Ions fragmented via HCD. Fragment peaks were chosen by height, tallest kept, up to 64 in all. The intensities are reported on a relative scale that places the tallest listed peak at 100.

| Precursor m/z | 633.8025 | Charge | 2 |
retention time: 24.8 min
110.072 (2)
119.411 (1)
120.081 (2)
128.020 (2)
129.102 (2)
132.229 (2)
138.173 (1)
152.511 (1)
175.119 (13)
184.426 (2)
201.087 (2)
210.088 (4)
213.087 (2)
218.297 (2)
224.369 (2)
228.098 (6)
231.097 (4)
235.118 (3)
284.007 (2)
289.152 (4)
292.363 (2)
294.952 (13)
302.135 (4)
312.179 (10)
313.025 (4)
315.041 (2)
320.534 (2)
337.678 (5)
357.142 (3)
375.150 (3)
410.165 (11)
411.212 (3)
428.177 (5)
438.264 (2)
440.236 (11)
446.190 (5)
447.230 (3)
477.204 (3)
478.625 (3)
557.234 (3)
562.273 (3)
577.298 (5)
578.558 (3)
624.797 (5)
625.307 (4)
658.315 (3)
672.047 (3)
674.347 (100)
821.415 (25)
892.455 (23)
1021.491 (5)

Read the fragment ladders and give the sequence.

The precursor at m/z 633.8025, charge 2+, has a neutral mass of 1265.590 Da.

Reading the y ions from the C-terminus, with water plus a proton (19.018) as the start:
y1 175.119: +156.101 = R
y2 312.179: +137.060 = H
y3 440.236: +128.057 = Q
y4 577.298: +137.062 = H
y5 674.347: +97.049 = P
y6 821.415: +147.068 = F
y7 892.455: +71.040 = A
y8 1021.491: +129.036 = E
What remains between the final y ion and the whole peptide (MH+)? 245.11 = unidentified residues

For the b series, read from the N-terminus and start from a proton (1.007):
b? 375.150: +374.143 = unidentified residues
b? 446.190: +71.040 = A

Together the steps give [245.11]EAFPHQHR, with each open stretch written as its mass.

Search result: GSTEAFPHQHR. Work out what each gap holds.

The gap of 245.11 is GST, calculated 245.101.
Peptide mass: 1265.590 Da (calculated).

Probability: 99%
Peaks accounted for:
674.347,y5
821.415,y6
892.455,y7
175.119,y1
440.236,y3
312.179,y2
228.098,b3-H2O
1021.491,y8
337.678,y5 2+
428.177,b5-H2O
577.298,y4
446.190,b5
624.797,parent-H2O 2+
302.135,internal TEA
231.097,internal TE
357.142,b4-H2O
411.212,y6 2+
235.118,internal PH
375.150,b4
201.087,internal EA
213.087,internal TE-H2O
110.072,imm H
120.081,imm F